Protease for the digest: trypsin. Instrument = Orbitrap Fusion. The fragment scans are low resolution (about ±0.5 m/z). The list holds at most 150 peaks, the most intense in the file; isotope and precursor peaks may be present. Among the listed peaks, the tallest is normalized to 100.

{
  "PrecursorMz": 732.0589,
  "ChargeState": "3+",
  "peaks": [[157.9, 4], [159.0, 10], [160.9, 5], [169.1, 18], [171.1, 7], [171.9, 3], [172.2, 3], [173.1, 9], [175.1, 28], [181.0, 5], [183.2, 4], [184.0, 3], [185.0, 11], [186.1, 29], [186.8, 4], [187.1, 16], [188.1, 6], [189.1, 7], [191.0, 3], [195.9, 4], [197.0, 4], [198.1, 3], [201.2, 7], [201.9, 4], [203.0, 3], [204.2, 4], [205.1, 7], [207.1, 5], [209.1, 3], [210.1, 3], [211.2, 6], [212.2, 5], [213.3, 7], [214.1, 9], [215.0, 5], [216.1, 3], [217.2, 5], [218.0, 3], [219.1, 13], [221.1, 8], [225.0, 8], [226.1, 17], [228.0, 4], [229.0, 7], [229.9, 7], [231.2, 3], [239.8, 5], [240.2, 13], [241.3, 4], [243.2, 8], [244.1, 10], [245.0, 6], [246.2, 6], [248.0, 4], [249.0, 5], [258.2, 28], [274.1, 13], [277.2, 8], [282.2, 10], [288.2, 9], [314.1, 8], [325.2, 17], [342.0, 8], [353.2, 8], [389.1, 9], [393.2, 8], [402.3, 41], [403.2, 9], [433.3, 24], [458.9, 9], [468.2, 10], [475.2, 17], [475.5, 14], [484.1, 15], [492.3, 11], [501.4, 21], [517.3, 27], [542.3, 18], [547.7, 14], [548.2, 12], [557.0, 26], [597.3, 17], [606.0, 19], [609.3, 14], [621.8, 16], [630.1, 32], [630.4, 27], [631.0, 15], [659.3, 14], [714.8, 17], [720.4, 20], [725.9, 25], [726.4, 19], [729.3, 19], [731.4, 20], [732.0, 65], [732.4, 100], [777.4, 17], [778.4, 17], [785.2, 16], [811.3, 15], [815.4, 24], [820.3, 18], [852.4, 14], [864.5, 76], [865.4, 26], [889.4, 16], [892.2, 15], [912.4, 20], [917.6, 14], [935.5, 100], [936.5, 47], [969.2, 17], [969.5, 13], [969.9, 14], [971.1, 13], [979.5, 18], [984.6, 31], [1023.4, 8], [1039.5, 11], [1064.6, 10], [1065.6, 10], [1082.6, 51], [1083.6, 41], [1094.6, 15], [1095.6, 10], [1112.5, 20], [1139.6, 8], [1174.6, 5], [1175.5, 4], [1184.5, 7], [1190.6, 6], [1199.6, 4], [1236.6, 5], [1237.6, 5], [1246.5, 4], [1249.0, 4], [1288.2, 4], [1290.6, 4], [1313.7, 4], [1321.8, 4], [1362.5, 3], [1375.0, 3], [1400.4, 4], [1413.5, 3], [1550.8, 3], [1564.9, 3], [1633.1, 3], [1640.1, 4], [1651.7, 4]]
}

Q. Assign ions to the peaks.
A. 175.1 y1 | 274.1 y2 | 402.3 y3 | 517.3 y4 | 630.4 y5 | 777.4 y6 | 864.5 y7 | 935.5 y8 | 1082.6 y9 | 542.3 y9^2+ | 606.0 y10^2+ | 720.4 y12^2+ | 912.4 y15^2+ | 969.2 y16^2+ | 258.2 b2 | 984.6 b8 | 1112.5 b9 | 557.0 b9^2+ | 630.1 b10^2+ | 1064.6 y9-H2O | 1065.6 y9-NH3 | 240.2 b2-H2O | 353.2 b3-H2O | 852.4 b7-H2O | 726.4 parent-H2O^3+ | 403.2 y3 isotope | 865.4 y7 isotope | 936.5 y8 isotope | 1083.6 y9 isotope

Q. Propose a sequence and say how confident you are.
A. EQIK(cam)SLNNQFASFIDKVR
Chance of being right: 90%

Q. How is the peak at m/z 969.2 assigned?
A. The peak at m/z 969.2 comes from y16^2+, that is, the last 16 residues (IKSLNNQFASFIDKVR), charge 2+.

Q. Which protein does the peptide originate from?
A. Keratin, type II cytoskeletal 1 (KRT1, P04264, Homo sapiens), residues 182 to 199.

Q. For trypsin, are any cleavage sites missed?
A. Cleavage did not occur after K16; the total is 1.